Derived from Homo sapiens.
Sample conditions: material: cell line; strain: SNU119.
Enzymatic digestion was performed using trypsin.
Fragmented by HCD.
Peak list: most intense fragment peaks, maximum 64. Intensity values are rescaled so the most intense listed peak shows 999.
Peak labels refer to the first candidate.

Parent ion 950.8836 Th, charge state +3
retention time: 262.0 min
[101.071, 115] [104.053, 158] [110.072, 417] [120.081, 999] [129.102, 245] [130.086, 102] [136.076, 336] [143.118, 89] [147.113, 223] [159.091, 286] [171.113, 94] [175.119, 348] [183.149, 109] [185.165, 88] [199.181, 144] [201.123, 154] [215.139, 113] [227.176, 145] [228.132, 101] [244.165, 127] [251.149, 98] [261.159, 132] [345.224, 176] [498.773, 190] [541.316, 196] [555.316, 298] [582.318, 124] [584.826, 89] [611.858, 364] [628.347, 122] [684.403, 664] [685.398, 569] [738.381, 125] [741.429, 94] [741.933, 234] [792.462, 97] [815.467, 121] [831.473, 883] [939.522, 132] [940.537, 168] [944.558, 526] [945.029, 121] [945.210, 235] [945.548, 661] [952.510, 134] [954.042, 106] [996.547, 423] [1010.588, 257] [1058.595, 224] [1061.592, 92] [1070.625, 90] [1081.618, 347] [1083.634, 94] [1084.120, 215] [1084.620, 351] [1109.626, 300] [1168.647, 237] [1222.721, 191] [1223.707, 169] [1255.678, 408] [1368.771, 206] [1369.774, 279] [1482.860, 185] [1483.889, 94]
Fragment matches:
110.072 → imm H
120.081 → imm F
143.118 → internal-GL-CO
159.091 → imm W
171.113 → internal-GL
175.119 → y1
199.181 → internal-LL-CO
201.123 → internal-LS
227.176 → internal-LL
251.149 → internal-HL
261.159 → internal-LF
345.224 → y3
498.773 → b9++
541.316 → y9++
555.316 → b10++
582.318 → b5
584.826 → y10++
611.858 → b11++
628.347 → y11++
684.403 → y6
685.398 → b12++
741.429 → y13++
741.933 → b13++
792.462 → b7
831.473 → y7
939.522 → b8
944.558 → y8
945.029 → b17-H2O++
945.210 → parent-NH3+++
945.548 → parent-NH3+++ isotope
954.042 → b17++
996.547 → b9
1010.588 → b18++
1081.618 → y9
1084.120 → b19++
1084.620 → b19++ isotope
1109.626 → b10
1168.647 → y10
1222.721 → b11
1255.678 → y11
1368.771 → y12
1369.774 → b12
1482.860 → b13
Shortlist:
- RAWPAPLFGLLFLLSSHLFPLEAVR, 99%
Mods: none | Chemical formula: C140H212N34O30 | Precursor error: +6.3 ppm | Intensity explained: 80% | Bonds covered: 16 of 24 | Source protein: Membrane-bound acylglycerophosphatidylinositol O-acyltransferase MBOAT7 (MBOAT7, Q96N66) | Species: Homo sapiens